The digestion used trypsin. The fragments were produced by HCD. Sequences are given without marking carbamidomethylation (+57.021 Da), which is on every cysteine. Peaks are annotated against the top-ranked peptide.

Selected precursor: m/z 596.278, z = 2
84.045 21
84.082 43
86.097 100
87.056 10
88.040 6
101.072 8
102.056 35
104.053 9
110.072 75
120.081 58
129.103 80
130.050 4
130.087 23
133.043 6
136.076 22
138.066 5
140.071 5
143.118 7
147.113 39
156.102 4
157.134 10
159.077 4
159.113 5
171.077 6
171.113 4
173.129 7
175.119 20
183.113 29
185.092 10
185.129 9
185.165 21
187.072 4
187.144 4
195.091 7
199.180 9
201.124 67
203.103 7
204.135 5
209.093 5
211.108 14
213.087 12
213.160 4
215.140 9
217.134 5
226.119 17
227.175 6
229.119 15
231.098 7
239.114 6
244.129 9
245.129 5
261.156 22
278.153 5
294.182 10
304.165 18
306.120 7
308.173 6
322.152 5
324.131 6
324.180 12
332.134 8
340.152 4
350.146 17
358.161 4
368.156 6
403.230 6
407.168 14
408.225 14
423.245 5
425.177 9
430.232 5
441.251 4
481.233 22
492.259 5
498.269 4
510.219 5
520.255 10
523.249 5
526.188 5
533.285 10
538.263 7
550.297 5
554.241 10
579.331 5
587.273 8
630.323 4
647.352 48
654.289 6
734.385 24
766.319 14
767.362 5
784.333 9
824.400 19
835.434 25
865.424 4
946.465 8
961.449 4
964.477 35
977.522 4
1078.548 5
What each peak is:
| m/z | ion |
|---|---|
| 147.113 | y1 |
| 261.156 | y2 |
| 408.225 | y3 |
| 523.249 | y4 |
| 654.289 | y5 |
| 824.400 | y7 |
| 961.449 | y8 |
| 481.233 | y8^2 |
| 231.098 | b2 |
| 368.156 | b3 |
| 425.177 | b4 |
| 538.263 | b5 |
| 784.333 | b7 |
| 129.103 | y1-H2O |
| 130.087 | y1-NH3 |
| 244.129 | y2-NH3 |
| 213.087 | b2-H2O |
| 350.146 | b3-H2O |
| 407.168 | b4-H2O |
| 520.255 | b5-H2O |
| 766.319 | b7-H2O |
| 102.056 | a1 |
| 203.103 | a2 |
| 587.273 | p-H2O^2 |
| 143.118 | int. GL-CO |
| 171.113 | int. GL |
| 239.114 | int. TH |
| 308.173 | int. HGL |
| 84.045 | E-H2O immonium |
| 84.082 | K-NH3 immonium |
| 86.097 | L/I immonium |
| 87.056 | N immonium |
| 88.040 | D immonium |
| 104.053 | M immonium |
| 110.072 | H immonium |
| 120.081 | F immonium |
Candidate: ETHGLMDFNK
Assignment confidence: almost certain
Close rivals: none
Mods: none | Intensity explained: 53% | Residues the ladder does not order: E1-T2
Likely co-fragmented peptide: EVETSPFVER [z=2] - y1 175.119, b2 229.119, b3 358.161, y3 403.230, y4 550.297, y5 647.352, y6 734.385, y7 835.434, y8 964.477